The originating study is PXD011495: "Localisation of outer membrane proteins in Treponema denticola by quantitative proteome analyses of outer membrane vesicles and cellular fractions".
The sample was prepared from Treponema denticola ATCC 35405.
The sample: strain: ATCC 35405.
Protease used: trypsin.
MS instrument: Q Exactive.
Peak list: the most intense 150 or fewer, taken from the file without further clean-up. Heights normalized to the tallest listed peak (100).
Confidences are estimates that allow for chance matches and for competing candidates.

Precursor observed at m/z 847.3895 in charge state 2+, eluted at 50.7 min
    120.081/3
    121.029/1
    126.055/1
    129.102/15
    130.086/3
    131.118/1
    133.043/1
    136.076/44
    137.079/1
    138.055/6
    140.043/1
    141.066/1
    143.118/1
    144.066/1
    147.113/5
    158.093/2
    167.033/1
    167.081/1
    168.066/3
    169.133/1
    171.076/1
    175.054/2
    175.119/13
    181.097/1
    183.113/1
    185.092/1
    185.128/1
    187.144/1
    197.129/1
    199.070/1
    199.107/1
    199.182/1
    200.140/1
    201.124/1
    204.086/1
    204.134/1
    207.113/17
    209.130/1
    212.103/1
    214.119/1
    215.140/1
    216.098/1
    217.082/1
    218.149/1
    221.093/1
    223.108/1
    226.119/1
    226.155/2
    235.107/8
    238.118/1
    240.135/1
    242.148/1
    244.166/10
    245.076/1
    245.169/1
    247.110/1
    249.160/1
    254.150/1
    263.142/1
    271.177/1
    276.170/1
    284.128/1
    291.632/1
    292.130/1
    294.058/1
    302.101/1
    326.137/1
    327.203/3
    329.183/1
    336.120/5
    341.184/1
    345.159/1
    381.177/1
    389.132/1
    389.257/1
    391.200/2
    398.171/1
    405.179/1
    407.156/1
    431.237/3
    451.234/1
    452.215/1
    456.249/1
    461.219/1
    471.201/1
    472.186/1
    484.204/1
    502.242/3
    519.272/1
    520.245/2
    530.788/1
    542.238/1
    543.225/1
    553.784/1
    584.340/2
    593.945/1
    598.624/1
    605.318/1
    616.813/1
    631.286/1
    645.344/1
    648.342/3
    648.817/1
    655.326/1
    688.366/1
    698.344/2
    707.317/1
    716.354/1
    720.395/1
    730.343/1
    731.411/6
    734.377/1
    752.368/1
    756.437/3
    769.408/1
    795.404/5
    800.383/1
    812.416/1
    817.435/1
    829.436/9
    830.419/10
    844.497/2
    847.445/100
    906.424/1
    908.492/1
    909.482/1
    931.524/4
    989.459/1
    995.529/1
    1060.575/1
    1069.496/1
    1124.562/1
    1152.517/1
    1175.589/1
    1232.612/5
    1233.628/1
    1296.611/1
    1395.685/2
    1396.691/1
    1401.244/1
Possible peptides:
- YAYGDESIFKEM[+15.9949]PK | secure, 99%
Molecular formula: C77H112N16O25S
Bonds covered: 11 of 13
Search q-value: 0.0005
Taxon: Treponema denticola
Measured neutral mass: 1692.764 Da
Order not shown by the fragments: Y1-A2, G4-D5
Fragment matches:
y1 147.113
y2 244.166
y3 391.200
y4 520.245
y5 648.342
y6 795.404
y7 908.492
y8 995.529
y9 1124.562
y11 1296.611
y11++ 648.817
y12++ 730.343
b2 235.107
b3 398.171
y1-H2O 129.102
y1-NH3 130.086
y2-H2O 226.155
y3-CH4SO 327.203
y4-H2O 502.242
y5-CH4SO 584.340
y6-CH4SO 731.411
y7-CH4SO 844.497
y8-CH4SO 931.524
y9-CH4SO 1060.575
y9-H2O++ 553.784
y10-CH4SO 1175.589
y11-CH4SO 1232.612
y11-CH4SO++ 616.813
y12-CH4SO 1395.685
y12-CH4SO++ 698.344
a2 207.113
int(SI-H2O) 183.113
int(ES-H2O) 199.070
int(SI) 201.124
int(ES) 217.082
int(YG) 221.093
int(DE) 245.076
int(FK) 276.170
int(AYG) 292.130
int(GDE) 302.101
int(YGD) 336.120
int(GDES) 389.132
int(IFK) 389.257
int(KEM[+15.9949]) 405.179
int(AYGD) 407.156
immonium F 120.081
immonium Y 136.076
immonium Y isotope 137.079
y2 isotope 245.169
y12-CH4SO isotope 1396.691